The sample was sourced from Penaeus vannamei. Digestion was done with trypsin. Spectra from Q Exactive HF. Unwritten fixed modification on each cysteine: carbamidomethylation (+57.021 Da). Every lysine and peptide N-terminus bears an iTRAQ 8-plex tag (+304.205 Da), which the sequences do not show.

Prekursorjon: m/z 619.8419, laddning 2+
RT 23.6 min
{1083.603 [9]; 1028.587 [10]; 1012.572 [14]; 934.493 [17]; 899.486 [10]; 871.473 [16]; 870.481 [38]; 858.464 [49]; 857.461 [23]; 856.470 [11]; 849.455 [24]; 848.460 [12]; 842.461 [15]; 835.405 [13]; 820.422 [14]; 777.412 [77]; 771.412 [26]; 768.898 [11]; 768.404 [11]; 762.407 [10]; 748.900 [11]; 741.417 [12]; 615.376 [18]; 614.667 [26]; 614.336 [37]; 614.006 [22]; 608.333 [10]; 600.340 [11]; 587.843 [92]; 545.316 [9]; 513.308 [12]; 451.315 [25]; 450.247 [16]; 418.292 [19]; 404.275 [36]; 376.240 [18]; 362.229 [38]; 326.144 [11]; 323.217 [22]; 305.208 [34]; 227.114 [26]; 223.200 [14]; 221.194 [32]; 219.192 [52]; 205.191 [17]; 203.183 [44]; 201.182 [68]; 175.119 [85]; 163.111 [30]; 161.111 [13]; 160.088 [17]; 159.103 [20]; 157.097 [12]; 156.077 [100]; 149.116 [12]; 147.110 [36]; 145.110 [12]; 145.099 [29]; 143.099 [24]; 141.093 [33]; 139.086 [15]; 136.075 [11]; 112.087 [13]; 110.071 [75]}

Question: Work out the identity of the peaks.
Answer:
- y1 +H, 156.077
- y2 +A, 227.114
- b2 +AH, 513.308
- b4 +LD, 741.417
- b5 +T, 842.461
- b6 +G, 899.486
- b6++, 450.247
- b7 +L, 1012.572
- b8 +A, 1083.603
- Imm-H, 110.071

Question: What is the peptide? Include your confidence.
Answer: AHLDTGLAH
Chance of being right: 99%